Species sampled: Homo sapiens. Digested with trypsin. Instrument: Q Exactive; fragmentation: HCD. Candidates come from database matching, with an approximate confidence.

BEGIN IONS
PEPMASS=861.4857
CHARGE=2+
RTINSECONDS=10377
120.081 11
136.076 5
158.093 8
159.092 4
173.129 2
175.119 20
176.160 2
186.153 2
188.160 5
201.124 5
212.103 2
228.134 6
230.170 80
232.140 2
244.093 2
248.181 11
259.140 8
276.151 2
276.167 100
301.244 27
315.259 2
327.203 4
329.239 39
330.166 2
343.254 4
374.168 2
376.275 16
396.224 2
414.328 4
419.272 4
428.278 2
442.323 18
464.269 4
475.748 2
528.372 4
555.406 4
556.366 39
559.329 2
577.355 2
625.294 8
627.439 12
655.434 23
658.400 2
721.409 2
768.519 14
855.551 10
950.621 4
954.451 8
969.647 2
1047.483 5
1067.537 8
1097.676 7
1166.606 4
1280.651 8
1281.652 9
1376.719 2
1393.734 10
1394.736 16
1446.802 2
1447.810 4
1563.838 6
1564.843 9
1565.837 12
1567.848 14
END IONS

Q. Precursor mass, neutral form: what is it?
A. 1720.957 Da = 2 × (m/z − 1.00728).

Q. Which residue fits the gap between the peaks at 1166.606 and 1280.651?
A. Here the gap is 114.045, a match for asparagine (N) with its residue mass of 114.043.

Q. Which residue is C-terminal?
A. Arginine (R)

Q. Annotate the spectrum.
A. 175.119 -> y_1, 276.167 -> y_2, 625.294 -> y_5, 954.451 -> y_8, 1067.537 -> y_9, 1166.606 -> y_10, 1280.651 -> y_11, 1393.734 -> y_12, 329.239 -> b_1, 442.323 -> b_2, 556.366 -> b_3, 655.434 -> b_4, 768.519 -> b_5, 855.551 -> b_6, 1097.676 -> b_8, 1446.802 -> b_11, 158.093 -> y_1-NH3, 259.140 -> y_2-NH3, 374.168 -> y_3-NH3, 950.621 -> b_7-H2O, 301.244 -> a_1, 414.328 -> a_2, 528.372 -> a_3, 627.439 -> a_4, 173.129 -> int(IS-CO), 201.124 -> int(IS), 228.134 -> int(LN), 327.203 -> int(LNV), 330.166 -> int(SLE), 120.081 -> imm F, 230.170 -> whole tag, 1281.652 -> y_11 M+1, 1394.736 -> y_12 M+1

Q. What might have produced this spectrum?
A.
- (tmt)-VLNVISLEFSDTR 99%